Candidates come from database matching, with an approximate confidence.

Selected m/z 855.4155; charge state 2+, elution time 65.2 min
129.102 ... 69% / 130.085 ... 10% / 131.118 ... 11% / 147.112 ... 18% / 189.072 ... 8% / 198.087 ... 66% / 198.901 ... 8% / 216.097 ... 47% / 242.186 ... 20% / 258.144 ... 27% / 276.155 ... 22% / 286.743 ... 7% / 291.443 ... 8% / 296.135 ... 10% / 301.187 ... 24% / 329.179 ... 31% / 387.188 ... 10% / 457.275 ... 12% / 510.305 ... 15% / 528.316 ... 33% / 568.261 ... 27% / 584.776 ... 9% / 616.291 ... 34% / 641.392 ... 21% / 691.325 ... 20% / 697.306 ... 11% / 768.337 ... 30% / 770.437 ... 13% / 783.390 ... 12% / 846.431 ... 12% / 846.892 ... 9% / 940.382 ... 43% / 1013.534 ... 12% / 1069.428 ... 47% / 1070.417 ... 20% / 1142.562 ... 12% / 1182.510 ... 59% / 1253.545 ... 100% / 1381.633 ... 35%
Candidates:
- GSALKALEGDAEYEEK (99%)
Mods: none
Chemical formula: C73H116N18O29
Mass error: +0.5 ppm
Explained intensity: 87%
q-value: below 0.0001
From protein: Elongation factor Tu (tuf, A0ABN3ZL50)
Location: 174-189
Precursor neutral mass: 1708.816 Da
Order not fixed by the main ion series: G1-S2, G9-D10, Y13-E14
Identified fragments: y11 (1253.545) | y1-H2O (129.102) | b3-H2O (198.087) | y10 (1182.510) | b3 (216.097) | y9 (1069.428) | y8 (940.382) | y12 (1381.633) | b6 (528.316) | b4 (329.179) | y6 (768.337) | y2-H2O (258.144) | y4 (568.261) | a4 (301.187) | y2 (276.155) | b7 (641.392) | y12^2 (691.325) | LK internal (242.186) | y1 (147.112) | b6-H2O (510.305) | b8 (770.437) | b12 (1142.562) | b11 (1013.534) | y14^2 (783.390) | b5 (457.275) | y5 (697.306) | y1-NH3 (130.085) | y3-H2O (387.188) | precursor-NH3^2 (846.892)

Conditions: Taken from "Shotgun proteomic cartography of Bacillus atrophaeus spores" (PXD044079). The sample was sourced from Bacillus atrophaeus ATCC 9372. Experimental condition: strain: ATCC 9372; material: spores; extract: SDS-PAGE single band, trypsin digest. Enzyme: trypsin. Run on Q Exactive HF.